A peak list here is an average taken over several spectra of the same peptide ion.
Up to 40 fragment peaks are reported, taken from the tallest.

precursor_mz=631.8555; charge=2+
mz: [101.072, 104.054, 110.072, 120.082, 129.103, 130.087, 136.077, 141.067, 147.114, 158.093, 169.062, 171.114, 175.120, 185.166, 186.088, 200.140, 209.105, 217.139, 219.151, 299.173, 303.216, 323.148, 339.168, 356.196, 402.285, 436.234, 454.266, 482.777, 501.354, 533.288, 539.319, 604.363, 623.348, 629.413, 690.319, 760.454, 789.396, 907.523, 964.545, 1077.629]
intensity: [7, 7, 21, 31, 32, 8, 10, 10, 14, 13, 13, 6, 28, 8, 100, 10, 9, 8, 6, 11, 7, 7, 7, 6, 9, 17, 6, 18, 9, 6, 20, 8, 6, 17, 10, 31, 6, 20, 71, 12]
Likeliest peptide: ANIGFMQVVKR
Probability: 99%
PTMs: none
Formula: C56H95N17O14S
Explained intensity: 71%
Backbone bonds with an ion: 9 of 10
Labelled peaks:
mz,ion
101.072,immonium Q
104.054,immonium M
120.082,immonium F
158.093,a2
169.062,b2-NH3
171.114,internal IG
175.120,y1
186.088,b2
299.173,b3
303.216,y2
339.168,b4-NH3
356.196,b4
402.285,y3
454.266,y7++
482.777,y8++
501.354,y4
539.319,y9++
623.348,precursor-NH3++
629.413,y5
760.454,y6
907.523,y7
964.545,y8
1077.629,y9

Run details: Origin (species): Escherichia coli. Fragment ions were generated by HCD.